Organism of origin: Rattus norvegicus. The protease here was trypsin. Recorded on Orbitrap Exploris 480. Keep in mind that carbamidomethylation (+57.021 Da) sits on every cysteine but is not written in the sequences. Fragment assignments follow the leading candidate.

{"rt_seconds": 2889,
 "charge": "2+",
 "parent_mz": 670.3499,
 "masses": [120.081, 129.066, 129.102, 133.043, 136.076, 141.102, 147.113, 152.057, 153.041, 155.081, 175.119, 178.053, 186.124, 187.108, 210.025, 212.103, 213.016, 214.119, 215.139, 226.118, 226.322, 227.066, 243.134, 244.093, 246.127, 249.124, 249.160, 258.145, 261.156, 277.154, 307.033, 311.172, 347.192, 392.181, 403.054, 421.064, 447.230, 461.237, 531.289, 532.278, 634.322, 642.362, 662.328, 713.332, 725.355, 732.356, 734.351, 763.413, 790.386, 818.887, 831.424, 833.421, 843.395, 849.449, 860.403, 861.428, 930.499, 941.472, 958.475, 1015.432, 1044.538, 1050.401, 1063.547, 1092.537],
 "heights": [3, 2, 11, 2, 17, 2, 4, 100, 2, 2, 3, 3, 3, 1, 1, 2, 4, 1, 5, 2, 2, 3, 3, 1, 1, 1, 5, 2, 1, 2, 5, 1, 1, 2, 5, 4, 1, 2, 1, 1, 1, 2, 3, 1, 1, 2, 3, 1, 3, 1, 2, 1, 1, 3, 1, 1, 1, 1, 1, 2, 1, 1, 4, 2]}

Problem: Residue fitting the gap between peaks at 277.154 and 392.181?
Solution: For a gap of 115.027, the match is aspartate (D), with residue mass 115.027.

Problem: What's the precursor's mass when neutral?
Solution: (m/z − 1.00728) × 2 = 1338.685 Da.

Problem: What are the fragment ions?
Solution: y1 (147.113); y5 (634.322); y7 (849.449); y9 (1063.547); y9 2+ (532.278); b2 (277.154); b3 (392.181); y1-H2O (129.102); y2-H2O (258.145); y8-H2O (930.499); a2 (249.160); imm Y (136.076)

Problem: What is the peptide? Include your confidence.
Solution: YLDVSKNMLEK [firm]
Further peaks fit a co-eluting peptide: TDDKICDSDPAQMENIR (3+, m/z 669.96): y1 (175.119); y4 (531.289); y5 (662.328); y6 (790.386); y7 (861.428); y8 (958.475); b9 (1050.401)